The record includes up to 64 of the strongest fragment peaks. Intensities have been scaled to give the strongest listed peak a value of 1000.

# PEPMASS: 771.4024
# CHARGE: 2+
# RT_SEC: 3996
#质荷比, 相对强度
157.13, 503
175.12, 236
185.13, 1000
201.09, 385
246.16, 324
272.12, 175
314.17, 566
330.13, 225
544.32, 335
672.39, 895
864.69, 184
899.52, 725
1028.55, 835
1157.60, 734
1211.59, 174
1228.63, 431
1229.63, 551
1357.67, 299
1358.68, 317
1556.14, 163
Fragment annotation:
- 157.13: a2
- 175.12: y1
- 185.13: b2
- 201.09: internal-AE
- 246.16: y2
- 272.12: internal-AEA
- 314.17: b3
- 330.13: internal-EAE
- 544.32: y5
- 672.39: y6
- 899.52: y8
- 1028.55: y9
- 1157.60: y10
- 1211.59: y11-NH3
- 1228.63: y11
- 1229.63: y11 isotope
- 1357.67: y12
- 1358.68: y12 isotope
Match: LAEAEEQVQNAIAR, probability 0.99
Elemental formula: C64H108N20O24
Cleavages seen: 9 of 13
Source protein: Paramyosin (BV898_02601, A0A1W0X882)
Protein positions: 312-325
Taxon: Hypsibius exemplaris
Neutral mass: 1540.790 Da
Residues whose order the peaks leave open: L1-A2, Q7-V8, N10-I12

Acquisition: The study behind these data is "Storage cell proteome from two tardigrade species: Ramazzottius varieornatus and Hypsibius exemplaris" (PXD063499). Species listed for the study: Ramazzottius varieornatus and Hypsibius exemplaris. Conditions of this sample: material: storage cells; treatment: starved 48 h. For digestion, trypsin was used. Recorded with HCD fragmentation (instrument: Orbitrap Exploris 480).